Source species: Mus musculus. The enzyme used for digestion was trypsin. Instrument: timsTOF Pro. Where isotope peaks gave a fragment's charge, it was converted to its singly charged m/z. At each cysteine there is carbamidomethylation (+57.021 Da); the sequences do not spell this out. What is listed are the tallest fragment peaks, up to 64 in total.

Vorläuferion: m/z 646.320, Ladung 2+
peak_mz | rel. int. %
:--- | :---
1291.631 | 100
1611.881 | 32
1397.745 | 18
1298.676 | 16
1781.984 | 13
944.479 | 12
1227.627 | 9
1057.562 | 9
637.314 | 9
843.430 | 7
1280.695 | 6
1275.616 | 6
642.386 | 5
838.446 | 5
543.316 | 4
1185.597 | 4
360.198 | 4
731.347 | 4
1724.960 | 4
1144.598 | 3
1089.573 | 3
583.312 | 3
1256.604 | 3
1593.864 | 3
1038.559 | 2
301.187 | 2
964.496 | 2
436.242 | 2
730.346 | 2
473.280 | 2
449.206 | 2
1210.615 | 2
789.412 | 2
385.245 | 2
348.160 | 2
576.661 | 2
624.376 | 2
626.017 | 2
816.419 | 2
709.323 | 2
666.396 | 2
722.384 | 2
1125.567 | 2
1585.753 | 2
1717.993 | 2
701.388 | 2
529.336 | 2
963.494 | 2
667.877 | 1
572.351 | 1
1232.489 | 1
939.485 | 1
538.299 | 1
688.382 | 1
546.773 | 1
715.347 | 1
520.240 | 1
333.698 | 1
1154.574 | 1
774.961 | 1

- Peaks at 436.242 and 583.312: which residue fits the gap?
  The separation is 147.070, consistent with phenylalanine (F) at residue mass 147.068.

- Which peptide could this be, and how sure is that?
  1. M[Oxidation]SLTLM[Oxidation]FTTSK (confident, 99%)

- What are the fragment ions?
  436.24 y_4+, 583.31 y_5+, 730.35 y_6+, 843.43 y_7+, 944.48 y_8+, 1057.56 y_9+, 1144.60 y_10+, 348.16 b_3+, 449.21 b_4+, 709.32 b_6+, 637.31 prec-H2O++, 1291.63 prec+